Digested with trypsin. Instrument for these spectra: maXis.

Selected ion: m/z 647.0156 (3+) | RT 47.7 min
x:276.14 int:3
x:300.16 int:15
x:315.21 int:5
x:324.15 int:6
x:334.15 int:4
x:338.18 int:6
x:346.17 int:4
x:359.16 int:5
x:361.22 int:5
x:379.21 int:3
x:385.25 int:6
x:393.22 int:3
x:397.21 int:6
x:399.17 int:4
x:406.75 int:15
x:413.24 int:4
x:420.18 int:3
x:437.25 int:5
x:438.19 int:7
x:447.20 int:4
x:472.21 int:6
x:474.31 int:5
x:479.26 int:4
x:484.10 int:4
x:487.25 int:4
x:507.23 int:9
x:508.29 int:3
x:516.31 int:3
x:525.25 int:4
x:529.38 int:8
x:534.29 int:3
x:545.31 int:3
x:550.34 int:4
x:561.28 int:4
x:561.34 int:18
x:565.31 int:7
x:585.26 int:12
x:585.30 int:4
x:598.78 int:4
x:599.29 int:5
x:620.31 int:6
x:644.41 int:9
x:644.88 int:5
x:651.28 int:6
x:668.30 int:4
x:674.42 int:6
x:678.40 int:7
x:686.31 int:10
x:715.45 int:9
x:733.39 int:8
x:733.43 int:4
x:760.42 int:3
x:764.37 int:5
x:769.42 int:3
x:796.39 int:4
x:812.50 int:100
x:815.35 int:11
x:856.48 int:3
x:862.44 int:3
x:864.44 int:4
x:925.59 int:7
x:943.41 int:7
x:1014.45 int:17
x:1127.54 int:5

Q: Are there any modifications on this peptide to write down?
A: No modification to report.

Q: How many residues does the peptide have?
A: 16 amino acid residues.

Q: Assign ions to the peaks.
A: y4 529.38, y5 644.41, y6 715.45, y7 812.50, y7²⁺ 406.75, y8 925.59, b2 324.15, b3 438.19, b4 585.26, b5 686.31, b6 815.35, b7 943.41, b7²⁺ 472.21, b8 1014.45, b9 1127.54, b3-H2O 420.18, b5-H2O 668.30, b6-H2O²⁺ 399.17, int ADL 300.16, int TEQ 359.16, int LPAD 397.21

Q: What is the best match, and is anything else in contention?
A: HWNFTEQALPADLIKR
Est. probability: 99%

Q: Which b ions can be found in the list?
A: b2, b3, b4, b5, b6, b7, b8 and b9.

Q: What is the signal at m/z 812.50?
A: m/z: 812.50 | Ion: y7 | Description: the last 7 residues (PADLIKR), charge 1+

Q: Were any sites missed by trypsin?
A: 1; cleavage was missed after K15.